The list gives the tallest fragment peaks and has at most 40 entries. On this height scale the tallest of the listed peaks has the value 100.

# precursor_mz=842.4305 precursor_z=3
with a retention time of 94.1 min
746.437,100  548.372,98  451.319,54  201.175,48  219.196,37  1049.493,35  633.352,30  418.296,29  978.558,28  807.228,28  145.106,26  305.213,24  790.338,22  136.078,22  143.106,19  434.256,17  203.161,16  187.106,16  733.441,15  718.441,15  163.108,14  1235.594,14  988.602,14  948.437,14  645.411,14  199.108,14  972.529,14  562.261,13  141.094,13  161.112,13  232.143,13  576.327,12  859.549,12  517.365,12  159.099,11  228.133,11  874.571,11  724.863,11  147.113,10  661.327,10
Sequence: [iTRAQ8plex]-EAAGIPESC[Methylthio]NDDVVQVPK[iTRAQ8plex] (good)
Mods: an iTRAQ 8-plex tag on the N-terminus, methylthio (MMTS) blocking on C9 and an iTRAQ 8-plex tag on K18
Monoisotopic mass: 2524.2763 Da
Error: -2.6 ppm
Share of listed intensity explained: 41%
Backbone bonds with an ion: 8 of 17
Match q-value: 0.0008
Source protein: Putative major facilitator, sugar transporter, major facilitator superfamily (Lalb_Chr01g0002661, A0A6A4R4Z5)
Position in protein: 258-275
Stretches of unproven order: P6-E7, S8-V13, V14-V16
Fragment ions:
* 451.32 = y1
* 548.37 = y2
* 874.57 = y5
* 434.26 = b1
* 576.33 = b3
* 633.35 = b4
* 746.44 = b5
* 972.53 = b7
* 724.86 = y10-H2O 2+
* 718.44 = a5
* 305.21 = cleaved tag

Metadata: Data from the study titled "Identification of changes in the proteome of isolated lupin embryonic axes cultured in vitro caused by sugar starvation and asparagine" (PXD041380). The study's record names Lupinus albus and Lupinus mutabilis. The study asks how sugar starvation and asparagine feeding change the proteome of lupin embryonic axes, with a focus on lipid breakdown, peroxisomes and autophagy. Embryonic axes of white lupin and Andean lupin were isolated from imbibed seeds and cultured for 96 h in the dark on Heller medium with or without 60 mM sucrose, each with or without 35 mM asparagine. Proteins were compared by multiplexed iTRAQ labelling in three independent experiments. Sample conditions: material: embryonic axes; time: 96 h in vitro culture; medium: Heller medium. The digest was prepared with trypsin. Data acquired on Q Exactive.